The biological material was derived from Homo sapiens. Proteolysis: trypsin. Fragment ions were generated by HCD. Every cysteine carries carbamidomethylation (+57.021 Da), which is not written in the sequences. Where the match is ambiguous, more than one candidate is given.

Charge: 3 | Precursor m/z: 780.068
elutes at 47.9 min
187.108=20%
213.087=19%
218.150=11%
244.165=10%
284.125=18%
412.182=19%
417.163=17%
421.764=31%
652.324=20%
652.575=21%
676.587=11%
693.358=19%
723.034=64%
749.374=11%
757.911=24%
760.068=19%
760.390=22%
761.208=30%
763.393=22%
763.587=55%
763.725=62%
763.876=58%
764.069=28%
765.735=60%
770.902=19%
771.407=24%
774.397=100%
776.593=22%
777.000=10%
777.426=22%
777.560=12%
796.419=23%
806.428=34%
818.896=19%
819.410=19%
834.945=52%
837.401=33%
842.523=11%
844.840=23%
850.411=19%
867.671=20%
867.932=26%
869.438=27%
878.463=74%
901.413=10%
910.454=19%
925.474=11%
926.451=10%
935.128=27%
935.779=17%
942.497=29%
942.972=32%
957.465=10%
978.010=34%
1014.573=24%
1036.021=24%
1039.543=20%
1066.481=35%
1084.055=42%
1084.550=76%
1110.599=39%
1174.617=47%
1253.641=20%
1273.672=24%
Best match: [+43.0058]-KPDAQSGPAGLVCGDQRIQVAK
Match probability: 0.99
Monoisotopic mass: 2337.1859 Da
Bond coverage: 12 of 21
Protein match: DNA-directed RNA polymerase III subunit RPC5 (POLR3E, Q9NVU0)
Neutral mass: 2337.182 Da
Residues the ladder does not order: P2-D3, A9-L11, G14-D15, Q16-V20, A21-K22
What each peak is: [(218.150, "y2"), (842.523, "y7"), (421.764, "y7^2"), (1014.573, "y9"), (1174.617, "y10"), (1273.672, "y11"), (757.911, "y14^2"), (806.428, "y15^2"), (834.945, "y16^2"), (878.463, "y17^2"), (942.497, "y18^2"), (978.010, "y19^2"), (1084.055, "y21^2"), (723.034, "y21^3"), (774.397, "parent-NH3^3"), (284.125, "PDA internal"), (412.182, "PDAQ internal"), (1084.550, "y21^2 iso1")]